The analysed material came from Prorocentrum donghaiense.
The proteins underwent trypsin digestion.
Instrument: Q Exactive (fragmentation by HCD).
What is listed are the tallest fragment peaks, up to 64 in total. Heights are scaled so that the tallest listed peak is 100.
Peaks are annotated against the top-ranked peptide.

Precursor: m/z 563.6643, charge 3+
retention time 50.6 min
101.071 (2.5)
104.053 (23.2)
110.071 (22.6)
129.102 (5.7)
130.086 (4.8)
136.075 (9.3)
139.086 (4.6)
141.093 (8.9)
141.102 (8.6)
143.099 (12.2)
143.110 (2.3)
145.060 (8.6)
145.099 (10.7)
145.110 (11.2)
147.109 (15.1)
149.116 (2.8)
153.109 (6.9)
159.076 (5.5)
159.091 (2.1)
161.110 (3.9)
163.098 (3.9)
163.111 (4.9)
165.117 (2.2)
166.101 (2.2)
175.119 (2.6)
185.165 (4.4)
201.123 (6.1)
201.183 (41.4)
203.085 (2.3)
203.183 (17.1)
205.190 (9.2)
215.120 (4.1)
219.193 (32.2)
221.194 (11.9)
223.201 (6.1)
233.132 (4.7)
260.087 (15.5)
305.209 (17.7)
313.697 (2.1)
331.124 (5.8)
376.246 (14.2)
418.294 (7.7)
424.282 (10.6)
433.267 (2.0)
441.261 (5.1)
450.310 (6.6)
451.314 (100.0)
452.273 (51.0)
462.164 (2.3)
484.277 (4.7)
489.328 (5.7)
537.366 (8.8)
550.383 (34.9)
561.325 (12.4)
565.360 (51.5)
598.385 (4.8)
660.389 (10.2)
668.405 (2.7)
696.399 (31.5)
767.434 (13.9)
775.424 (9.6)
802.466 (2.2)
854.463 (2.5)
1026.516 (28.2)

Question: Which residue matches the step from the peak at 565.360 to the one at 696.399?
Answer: The distance between the peaks is 131.039, which fits the residue mass of methionine (M), 131.040.

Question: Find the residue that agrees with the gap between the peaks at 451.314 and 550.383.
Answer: The step is 99.069; valine (V) has residue mass 99.068 and matches it.

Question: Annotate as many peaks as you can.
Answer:
ion	m/z
y1 +K[+304.2054]	451.314
y2 +V	550.383
b1 +[+304.2054]-F	452.273
b2 +I	565.360
b3 +M	696.399
b4 +A	767.434
b5 +S	854.463
b7 +GD	1026.516
a1	424.282
a2	537.366
a3	668.405
int. SG	145.060
int. AS	159.076
int. MA	203.085
int. SGD	260.087
int. ASGD	331.124
immonium M	104.053
whole tag	305.209

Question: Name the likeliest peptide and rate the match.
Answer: [+304.2054]-FIMASGDLVK[+304.2054] - confident, 99%

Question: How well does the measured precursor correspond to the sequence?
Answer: A theoretical m/z of 563.6670 puts the error at -4.8 ppm.